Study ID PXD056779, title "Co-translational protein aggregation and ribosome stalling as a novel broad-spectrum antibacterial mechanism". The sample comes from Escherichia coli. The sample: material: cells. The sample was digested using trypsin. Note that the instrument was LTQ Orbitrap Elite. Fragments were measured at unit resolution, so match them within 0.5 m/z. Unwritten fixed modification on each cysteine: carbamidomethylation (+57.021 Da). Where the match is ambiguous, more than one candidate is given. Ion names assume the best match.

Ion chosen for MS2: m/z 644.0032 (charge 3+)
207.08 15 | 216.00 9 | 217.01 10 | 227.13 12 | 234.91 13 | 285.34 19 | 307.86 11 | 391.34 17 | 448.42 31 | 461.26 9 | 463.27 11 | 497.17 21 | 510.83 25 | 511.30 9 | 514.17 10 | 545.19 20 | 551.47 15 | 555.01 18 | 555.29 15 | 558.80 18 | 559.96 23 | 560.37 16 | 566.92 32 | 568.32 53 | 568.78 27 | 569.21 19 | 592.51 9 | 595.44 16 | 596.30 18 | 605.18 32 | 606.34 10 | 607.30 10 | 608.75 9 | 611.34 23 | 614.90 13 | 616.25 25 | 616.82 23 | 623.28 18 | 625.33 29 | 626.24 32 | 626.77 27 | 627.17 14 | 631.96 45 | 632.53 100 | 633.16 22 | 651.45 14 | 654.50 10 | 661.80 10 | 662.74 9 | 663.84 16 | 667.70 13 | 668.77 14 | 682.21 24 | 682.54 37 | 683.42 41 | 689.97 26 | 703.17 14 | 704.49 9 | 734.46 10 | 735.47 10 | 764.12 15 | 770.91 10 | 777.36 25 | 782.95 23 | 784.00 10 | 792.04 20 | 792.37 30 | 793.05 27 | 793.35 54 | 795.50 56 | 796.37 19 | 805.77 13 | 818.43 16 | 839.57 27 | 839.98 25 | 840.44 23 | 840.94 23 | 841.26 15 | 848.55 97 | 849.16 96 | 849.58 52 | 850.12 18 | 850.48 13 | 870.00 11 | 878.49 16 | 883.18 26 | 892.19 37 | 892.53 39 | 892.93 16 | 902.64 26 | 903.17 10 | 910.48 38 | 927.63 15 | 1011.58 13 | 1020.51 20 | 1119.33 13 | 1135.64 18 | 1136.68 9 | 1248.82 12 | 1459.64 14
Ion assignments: 391.34 [y3], 448.42 [y4], 463.27 [b4], 510.83 [b9^2+], 568.32 [b10^2+], 595.44 [y5], 668.77 [b12^2+], 682.54 [y6], 704.49 [b6], 734.46 [y13^2+], 792.37 [y14^2+], 795.50 [y7], 796.37 [y7 iso1], 848.55 [y15^2+], 892.19 [y16^2+], 892.93 [b16^2+], 910.48 [y8], 1011.58 [y9], 1020.51 [b9], 1135.64 [b10], 1136.68 [b10 iso1], 1248.82 [b11]
First choice: FSIDKLTNTDLSFGPFK, probability 0.99
Mods: none
Elemental formula: C90H136N20O27
Theoretical neutral mass: 1928.9884 Da
Mass error: -0.3 ppm
Share of listed intensity explained: 26%
Bonds covered: 13 of 16
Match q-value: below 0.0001
Protein match: Nucleoside-specific channel-forming protein Tsx (tsx, P0A928)
Organism: Escherichia coli
Order taken from the database: K5-L6, T7-N8, P15-F16